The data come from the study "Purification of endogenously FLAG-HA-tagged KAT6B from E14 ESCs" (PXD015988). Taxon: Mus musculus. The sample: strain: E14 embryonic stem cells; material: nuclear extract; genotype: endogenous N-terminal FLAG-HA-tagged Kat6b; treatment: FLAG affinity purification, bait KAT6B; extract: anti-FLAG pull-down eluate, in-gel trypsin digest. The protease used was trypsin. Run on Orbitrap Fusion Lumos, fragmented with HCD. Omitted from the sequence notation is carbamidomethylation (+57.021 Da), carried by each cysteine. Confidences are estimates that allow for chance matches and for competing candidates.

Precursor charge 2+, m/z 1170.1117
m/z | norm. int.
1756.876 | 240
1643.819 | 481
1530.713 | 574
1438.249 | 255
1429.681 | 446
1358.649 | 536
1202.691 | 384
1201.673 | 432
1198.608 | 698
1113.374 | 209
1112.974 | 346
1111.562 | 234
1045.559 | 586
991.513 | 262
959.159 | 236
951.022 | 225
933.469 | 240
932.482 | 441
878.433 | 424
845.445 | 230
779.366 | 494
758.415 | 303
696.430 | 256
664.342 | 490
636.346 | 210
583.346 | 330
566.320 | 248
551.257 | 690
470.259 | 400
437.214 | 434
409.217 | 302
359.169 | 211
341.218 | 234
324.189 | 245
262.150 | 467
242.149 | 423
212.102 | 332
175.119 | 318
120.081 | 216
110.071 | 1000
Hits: {"QLVEIILTACPQELIQAEDR": "firm, 99%"}
Modified residues: only the fixed ones; Precursor error: -4.9 ppm; Share of listed intensity explained: 38%; Bond coverage: 10 of 19; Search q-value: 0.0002
Interpreted peaks: 175.12 y1+ | 242.15 b2+ | 324.19 b3-NH3+ | 341.22 b3+ | 470.26 b4+ | 566.32 b5-NH3+ | 583.35 b5+ | 696.43 b6+ | 991.51 y17-NH3++ | 1198.61 y10+ | 1358.65 y11+ | 1429.68 y12+ | 1530.71 y13+ | 1643.82 y14+ | 1756.88 y15+